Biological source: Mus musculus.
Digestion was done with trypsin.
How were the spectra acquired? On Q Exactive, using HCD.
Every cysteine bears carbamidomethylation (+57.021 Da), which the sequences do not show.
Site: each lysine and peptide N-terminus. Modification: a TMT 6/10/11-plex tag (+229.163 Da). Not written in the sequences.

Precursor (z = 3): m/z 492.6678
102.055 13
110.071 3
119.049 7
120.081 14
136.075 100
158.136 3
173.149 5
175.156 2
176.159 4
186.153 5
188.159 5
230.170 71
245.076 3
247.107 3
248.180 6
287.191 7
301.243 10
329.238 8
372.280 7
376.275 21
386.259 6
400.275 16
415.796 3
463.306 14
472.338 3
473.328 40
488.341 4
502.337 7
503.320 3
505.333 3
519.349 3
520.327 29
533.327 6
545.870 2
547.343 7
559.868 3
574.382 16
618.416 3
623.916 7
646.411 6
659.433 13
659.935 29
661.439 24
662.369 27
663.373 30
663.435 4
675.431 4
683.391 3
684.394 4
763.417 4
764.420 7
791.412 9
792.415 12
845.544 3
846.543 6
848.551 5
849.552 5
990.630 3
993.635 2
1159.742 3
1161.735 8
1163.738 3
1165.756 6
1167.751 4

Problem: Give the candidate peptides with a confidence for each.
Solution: VGFLKPK
Match confidence: near certain, 99%

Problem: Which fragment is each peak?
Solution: y1 +K at 376.28, y2 +P at 473.33, y3++ +K at 415.80, y4++ +L at 472.34, y5++ +F at 545.87, y6++ +G at 574.38, b1 +V at 329.24, b2 +G at 386.26, b3 +F at 533.33, b4 +L at 646.41, b5++ +K at 502.34, a1 at 301.24, a3 at 505.33, a4 at 618.42, imm(F) at 120.08, tag ion at 230.17
Looks chimeric with: GLFDEYGSK (3+), giving b2 at 400.28, y2 at 463.31, y3 at 520.33, b3 at 547.34, b4 at 662.37, y4 at 683.39, b5 at 791.41